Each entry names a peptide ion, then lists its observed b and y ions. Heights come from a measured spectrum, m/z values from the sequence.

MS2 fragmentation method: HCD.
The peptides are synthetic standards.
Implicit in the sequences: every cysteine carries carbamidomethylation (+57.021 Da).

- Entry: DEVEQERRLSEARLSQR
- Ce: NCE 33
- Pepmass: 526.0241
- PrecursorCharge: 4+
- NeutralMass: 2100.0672
mass/charge           Relative intensity    Annotation
-----------------------------------------------------------------
175.119               884                   y_1+
245.077               351                   b_2+
303.178               67                    y_2+
365.720               999                   y_6++
390.210               141                   y_3+
457.936               323                   y_11+++
473.757               87                    y_8++
503.294               121                   y_4+
619.673               609                   y_15+++
642.992               154                   b_16+++
686.329               389                   b_11++

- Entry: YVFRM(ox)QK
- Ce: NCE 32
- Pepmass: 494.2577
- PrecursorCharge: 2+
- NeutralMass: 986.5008
mass/charge           Relative intensity    Annotation
-----------------------------------------------------------------
147.113               159                   y_1+
263.139               417                   b_2+
275.171               24                    y_2+
357.176               12                    b_5++
363.192               249                   y_5++
412.726               361                   y_6++
422.207               48                    y_3+
566.309               97                    b_4+
578.308               98                    y_4+
713.344               43                    b_5+
725.376               999                   y_5+
824.445               190                   y_6+
841.403               109                   b_6+

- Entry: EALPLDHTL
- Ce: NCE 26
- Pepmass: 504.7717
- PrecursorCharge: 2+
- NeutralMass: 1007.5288
mass/charge           Relative intensity    Annotation
-----------------------------------------------------------------
132.102               12                    y_1+
201.087               364                   b_2+
233.150               15                    y_2+
314.171               79                    b_3+
348.190               828                   y_6++
370.208               41                    y_3+
404.732               127                   y_7++
411.224               2                     b_4+
485.235               64                    y_4+
598.320               76                    y_5+
695.372               999                   y_6+
776.394               3                     b_7+
808.456               81                    y_7+
877.441               3                     b_8+
879.493               13                    y_8+

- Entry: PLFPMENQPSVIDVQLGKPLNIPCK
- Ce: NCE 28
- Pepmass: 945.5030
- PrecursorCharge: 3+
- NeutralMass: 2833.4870
mass/charge           Relative intensity    Annotation
-----------------------------------------------------------------
147.113               51                    y_1+
211.144               999                   b_2+
307.143               80                    y_2+
358.213               387                   b_3+
404.196               799                   y_3+
513.792               35                    y_9++
517.280               46                    y_4+
586.306               43                    b_5+
631.323               53                    y_5+
683.897               36                    y_12++
715.348               71                    b_6+
797.953               41                    y_14++
829.391               43                    b_7+
841.460               407                   y_7+
847.487               33                    y_15++
939.529               242                   y_17++
957.450               155                   b_8+
969.555               58                    y_8+
1026.576              216                   y_9+
1125.102              49                    y_20++
1139.661              113                   y_10+
1190.622              104                   y_21++
1239.148              306                   y_22++
1267.719              89                    y_11+
1312.682              49                    y_23++
1353.687              34                    b_12+
1366.787              52                    y_12+
1468.714              59                    b_13+
1481.814              66                    y_13+
1594.899              52                    y_14+
1878.052              48                    y_17+

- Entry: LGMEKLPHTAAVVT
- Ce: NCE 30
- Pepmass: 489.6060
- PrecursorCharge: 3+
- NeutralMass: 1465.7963
mass/charge           Relative intensity    Annotation
-----------------------------------------------------------------
110.071               10                    immonium H
120.066               609                   y_1+
171.113               44                    b_2+
219.134               69                    y_2+
302.153               29                    b_3+
431.196               44                    b_4+
453.747               51                    b_8++
504.271               111                   b_9++
539.789               324                   b_10++
559.291               40                    b_5+
575.308               999                   b_11++
624.842               241                   b_12++
672.375               43                    b_6+
674.376               22                    b_13++
769.428               4                     b_7+
906.487               15                    b_8+
1007.534              5                     b_9+
1078.571              7                     b_10+
1149.609              11                    b_11+
1248.677              9                     b_12+

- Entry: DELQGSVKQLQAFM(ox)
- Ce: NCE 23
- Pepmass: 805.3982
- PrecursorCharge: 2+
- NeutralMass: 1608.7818
mass/charge           Relative intensity    Annotation
-----------------------------------------------------------------
166.053               681                   y_1+
245.077               278                   b_2+
313.122               999                   y_2+
358.161               225                   b_3+
384.159               604                   y_3+
486.219               148                   b_4+
512.217               245                   y_4+
543.241               70                    b_5+
549.793               14                    b_10++
613.822               114                   b_11++
625.301               76                    y_5+
626.821               193                   y_11++
630.273               59                    b_6+
649.341               419                   b_12++
683.363               175                   y_12++
722.875               229                   b_13++
729.341               78                    b_7+
747.885               10                    y_13++
753.360               65                    y_6+
857.436               16                    b_8+
881.455               248                   y_7+
980.523               87                    y_8+
985.495               70                    b_9+
1067.555              70                    y_9+
1098.579              201                   b_10+
1124.577              318                   y_10+
1226.638              248                   b_11+
1252.635              49                    y_11+
1297.675              224                   b_12+
1444.743              54                    b_13+

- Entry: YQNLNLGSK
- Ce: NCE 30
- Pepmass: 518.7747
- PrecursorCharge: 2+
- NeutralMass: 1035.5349
mass/charge           Relative intensity    Annotation
-----------------------------------------------------------------
147.113               218                   y_1+
234.145               23                    y_2+
291.166               167                   y_3+
292.129               413                   b_2+
404.250               112                   y_4+
406.172               34                    b_3+
437.243               22                    y_8++
631.377               164                   y_6+
745.420               999                   y_7+
873.479               92                    y_8+